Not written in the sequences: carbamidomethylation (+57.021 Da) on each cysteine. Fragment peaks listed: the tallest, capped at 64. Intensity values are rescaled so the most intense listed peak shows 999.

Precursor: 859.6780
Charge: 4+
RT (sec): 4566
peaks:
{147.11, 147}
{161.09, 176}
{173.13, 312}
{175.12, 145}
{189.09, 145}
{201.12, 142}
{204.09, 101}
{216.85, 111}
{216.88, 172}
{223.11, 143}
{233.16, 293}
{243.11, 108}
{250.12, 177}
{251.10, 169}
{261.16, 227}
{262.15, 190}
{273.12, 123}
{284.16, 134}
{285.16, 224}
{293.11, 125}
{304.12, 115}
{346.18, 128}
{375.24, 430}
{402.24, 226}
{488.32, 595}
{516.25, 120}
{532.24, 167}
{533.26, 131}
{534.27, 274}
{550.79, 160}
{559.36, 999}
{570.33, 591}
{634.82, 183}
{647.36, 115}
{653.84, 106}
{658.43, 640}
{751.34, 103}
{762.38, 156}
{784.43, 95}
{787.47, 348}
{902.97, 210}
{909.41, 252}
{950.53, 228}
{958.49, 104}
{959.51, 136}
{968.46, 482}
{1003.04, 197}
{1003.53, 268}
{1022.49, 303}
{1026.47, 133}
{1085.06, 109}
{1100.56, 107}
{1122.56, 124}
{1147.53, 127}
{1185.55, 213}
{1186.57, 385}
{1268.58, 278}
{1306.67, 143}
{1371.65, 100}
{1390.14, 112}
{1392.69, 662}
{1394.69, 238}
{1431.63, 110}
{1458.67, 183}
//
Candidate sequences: {"TSIDLTHEENQYSIGNLKPDTEYEVALISR": "99%"}
Modified residues: none
Formula: C149H235N39O54
Calculated mass: 3434.6842 Da
Backbone bonds with an ion: 15 of 29
Measured neutral mass: 3434.683 Da
Stretches of unproven order: T1-S2, I3-E9, N10-Q11, G15-K18, P19-E22
Fragment assignments: y1 = 175.12, y2 = 262.15, y3 = 375.24, y4 = 488.32, y5 = 559.36, y6 = 658.43, y7 = 787.47, y8 = 950.53, y12 = 1392.69, y16++ = 902.97, y17++ = 959.51, y18++ = 1003.04, b2 = 189.09, b9 = 1026.47, b11 = 1268.58, b12 = 1431.63, b18++ = 1022.49, y24-NH3++ = 1394.69, b3-H2O = 284.16, b13-NH3++ = 751.34, a2 = 161.09, int. SI-CO = 173.13, int. SI = 201.12, int. YS-CO = 223.11, int. NQ = 243.11, int. YS = 251.10, int. IGN = 285.16, int. EY = 293.11
Probably mixed in: LFSNAYLM[Oxidation]DLGGCIK (2+, m/z 859.42): y1 = 147.11, b2 = 261.16, y5 = 534.27, y6 = 647.36, y7 = 762.38, y8 = 909.41

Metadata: The sample was taken from Bos taurus. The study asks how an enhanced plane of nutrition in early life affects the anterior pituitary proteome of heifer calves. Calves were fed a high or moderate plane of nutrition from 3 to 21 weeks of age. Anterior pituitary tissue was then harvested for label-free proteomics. Conditions of this sample: material: anterior pituitary; time: 21 weeks of age. Digest: trypsin. Tandem mass spectra were obtained on Q Exactive HF by means of HCD fragmentation.